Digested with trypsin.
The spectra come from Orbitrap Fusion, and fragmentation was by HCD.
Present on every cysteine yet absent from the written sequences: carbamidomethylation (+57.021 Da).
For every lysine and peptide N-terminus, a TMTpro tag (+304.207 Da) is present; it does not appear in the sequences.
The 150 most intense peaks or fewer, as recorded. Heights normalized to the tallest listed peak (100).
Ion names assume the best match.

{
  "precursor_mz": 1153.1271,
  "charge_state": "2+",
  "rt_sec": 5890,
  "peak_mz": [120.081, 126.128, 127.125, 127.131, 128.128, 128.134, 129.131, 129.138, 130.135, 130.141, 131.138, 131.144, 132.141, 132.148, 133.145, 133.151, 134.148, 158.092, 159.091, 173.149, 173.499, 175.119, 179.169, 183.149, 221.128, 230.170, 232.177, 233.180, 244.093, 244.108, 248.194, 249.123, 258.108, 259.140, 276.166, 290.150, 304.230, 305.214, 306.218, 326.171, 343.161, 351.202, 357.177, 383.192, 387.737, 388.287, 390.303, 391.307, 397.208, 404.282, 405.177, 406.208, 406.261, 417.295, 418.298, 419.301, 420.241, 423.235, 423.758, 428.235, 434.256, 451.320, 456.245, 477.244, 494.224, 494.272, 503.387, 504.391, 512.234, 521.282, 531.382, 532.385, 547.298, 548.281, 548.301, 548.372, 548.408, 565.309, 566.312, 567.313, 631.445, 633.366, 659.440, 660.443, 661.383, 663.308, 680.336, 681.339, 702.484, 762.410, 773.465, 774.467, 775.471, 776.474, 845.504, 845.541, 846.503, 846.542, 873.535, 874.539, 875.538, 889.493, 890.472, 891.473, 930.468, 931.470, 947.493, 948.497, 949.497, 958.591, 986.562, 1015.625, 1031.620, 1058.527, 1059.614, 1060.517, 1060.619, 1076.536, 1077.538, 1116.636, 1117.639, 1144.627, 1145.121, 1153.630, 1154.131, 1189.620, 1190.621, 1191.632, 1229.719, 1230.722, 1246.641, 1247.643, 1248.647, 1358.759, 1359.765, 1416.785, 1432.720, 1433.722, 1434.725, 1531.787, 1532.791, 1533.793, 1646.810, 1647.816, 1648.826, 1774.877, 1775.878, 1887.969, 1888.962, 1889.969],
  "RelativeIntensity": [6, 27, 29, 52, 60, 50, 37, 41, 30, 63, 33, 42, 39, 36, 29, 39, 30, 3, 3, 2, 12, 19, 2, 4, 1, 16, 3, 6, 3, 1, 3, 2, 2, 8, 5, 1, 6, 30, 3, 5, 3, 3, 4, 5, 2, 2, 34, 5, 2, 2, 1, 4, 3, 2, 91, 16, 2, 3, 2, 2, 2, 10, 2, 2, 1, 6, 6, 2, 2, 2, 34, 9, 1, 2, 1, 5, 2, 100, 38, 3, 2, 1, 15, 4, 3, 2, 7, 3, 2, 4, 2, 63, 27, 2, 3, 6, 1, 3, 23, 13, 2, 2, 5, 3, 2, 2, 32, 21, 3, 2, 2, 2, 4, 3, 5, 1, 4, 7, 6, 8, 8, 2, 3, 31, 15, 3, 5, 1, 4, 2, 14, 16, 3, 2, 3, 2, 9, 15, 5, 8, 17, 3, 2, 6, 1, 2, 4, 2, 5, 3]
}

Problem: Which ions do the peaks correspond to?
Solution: 175.119 -> y(1) +R | 276.166 -> y(2) +T | 423.235 -> y(3) +F | 494.272 -> y(4) +A | 565.309 -> y(5) +A | 680.336 -> y(6) +D | 890.472 -> y(8) +PI | 947.493 -> y(9) +G | 1076.536 -> y(10) +E | 1189.620 -> y(11) +I | 1246.641 -> y(12) +G | 1432.720 -> y(13) +W | 1531.787 -> y(14) +V | 1646.810 -> y(15) +D | 1774.877 -> y(16) +Q | 1887.969 -> y(17) +I | 418.298 -> b(1) +L | 531.382 -> b(2) +I | 659.440 -> b(3) +Q | 774.467 -> b(4) +D | 873.535 -> b(5) +V | 1059.614 -> b(6) +W | 1116.636 -> b(7) +G | 1229.719 -> b(8) +I | 1358.759 -> b(9) +E | 158.092 -> y(1)-NH3 | 259.140 -> y(2)-NH3 | 406.208 -> y(3)-NH3 | 477.244 -> y(4)-NH3 | 547.298 -> y(5)-H2O | 548.281 -> y(5)-NH3 | 663.308 -> y(6)-NH3 | 930.468 -> y(9)-NH3 | 1058.527 -> y(10)-H2O | 390.303 -> a(1) | 503.387 -> a(2) | 631.445 -> a(3) | 845.541 -> a(5) | 1031.620 -> a(6) | 221.128 -> int(FT-CO) | 244.093 -> int(QD) | 244.108 -> int(WG) | 249.123 -> int(FT) | 258.108 -> int(DAA) | 290.150 -> int(AAF) | 326.171 -> int(PID) | 343.161 -> int(QDV) | 357.177 -> int(IQD) | 383.192 -> int(GPID) | 397.208 -> int(IEGP) | 405.177 -> int(DAAF) | 456.245 -> int(IQDV) | 120.081 -> immonium F | 159.091 -> immonium W | 305.214 -> cleaved tag | 126.128 -> reporter ion | 127.125 -> reporter ion | 127.131 -> reporter ion | 128.128 -> reporter ion | 128.134 -> reporter ion | 129.131 -> reporter ion | 129.138 -> reporter ion | 130.135 -> reporter ion | 130.141 -> reporter ion | 131.138 -> reporter ion | 131.144 -> reporter ion | 132.141 -> reporter ion | 132.148 -> reporter ion | 133.145 -> reporter ion | 133.151 -> reporter ion | 134.148 -> reporter ion | 306.218 -> cleaved tag isotope | 391.307 -> a(1) isotope | 419.301 -> b(1) isotope | 504.391 -> a(2) isotope | 532.385 -> b(2) isotope | 566.312 -> y(5) isotope | 567.313 -> y(5) 2nd isotope | 660.443 -> b(3) isotope | 681.339 -> y(6) isotope | 775.471 -> b(4) isotope | 776.474 -> b(4) 2nd isotope | 846.542 -> a(5) isotope | 874.539 -> b(5) isotope | 875.538 -> b(5) 2nd isotope | 891.473 -> y(8) isotope | 948.497 -> y(9) isotope | 949.497 -> y(9) 2nd isotope | 1060.619 -> b(6) isotope | 1077.538 -> y(10) isotope | 1117.639 -> b(7) isotope | 1230.722 -> b(8) isotope | 1247.643 -> y(12) isotope | 1248.647 -> y(12) 2nd isotope | 1359.765 -> b(9) isotope | 1433.722 -> y(13) isotope | 1434.725 -> y(13) 2nd isotope

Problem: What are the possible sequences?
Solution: LIQDVWGIEGPIDAAFTR - 0.99

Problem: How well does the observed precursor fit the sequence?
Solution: Referenced to the computed m/z of 1153.1292, the error is -1.8 ppm.

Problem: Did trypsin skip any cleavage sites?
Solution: No missed cleavages.

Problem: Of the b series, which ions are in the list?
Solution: b1, b2, b3, b4, b5, b6, b7, b8 and b9.